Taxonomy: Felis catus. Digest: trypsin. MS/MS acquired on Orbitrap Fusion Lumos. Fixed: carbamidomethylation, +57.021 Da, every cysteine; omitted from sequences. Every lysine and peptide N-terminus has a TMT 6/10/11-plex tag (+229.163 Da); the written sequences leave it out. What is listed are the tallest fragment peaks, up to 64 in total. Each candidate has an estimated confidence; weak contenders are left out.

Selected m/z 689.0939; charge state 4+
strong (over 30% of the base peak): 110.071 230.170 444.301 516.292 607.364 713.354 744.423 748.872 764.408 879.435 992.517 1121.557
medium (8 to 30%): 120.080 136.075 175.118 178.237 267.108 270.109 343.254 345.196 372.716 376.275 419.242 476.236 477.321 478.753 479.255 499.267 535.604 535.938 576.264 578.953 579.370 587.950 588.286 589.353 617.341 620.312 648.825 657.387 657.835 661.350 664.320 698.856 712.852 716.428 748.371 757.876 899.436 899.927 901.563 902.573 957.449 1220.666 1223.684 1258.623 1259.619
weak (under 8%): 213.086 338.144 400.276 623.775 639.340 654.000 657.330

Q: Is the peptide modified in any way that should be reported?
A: No, nothing to report.

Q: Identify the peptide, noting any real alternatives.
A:
* ITYHPDGPEGQAHEIDFTPPFR (0.99)

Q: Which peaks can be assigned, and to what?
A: {"imm. H": 110.071, "imm. F": 120.080, "imm. Y": 136.075, "y1": 175.118, "int PD": 213.086, "whole tag": 230.170, "int HE": 267.108, "int PDG": 270.109, "int AHE": 338.144, "b1": 343.254, "b4++": 372.716, "y3": 419.242, "b2": 444.301, "b6++": 478.753, "y4-NH3": 499.267, "y4": 516.292, "a3": 579.370, "b14+++": 587.950, "b14+++ 13C": 588.286, "b3-H2O": 589.353, "b3": 607.364, "y5": 617.341, "b9++": 620.312, "b10++": 648.825, "b11++": 712.852, "b11++ 13C": 713.354, "a4": 716.428, "b4": 744.423, "b12++": 748.371, "y13-H2O++": 748.872, "y13++": 757.876, "y6": 764.408, "y7": 879.435, "y16++": 899.436, "y8": 992.517, "y9": 1121.557, "y10": 1258.623, "y10 13C": 1259.619}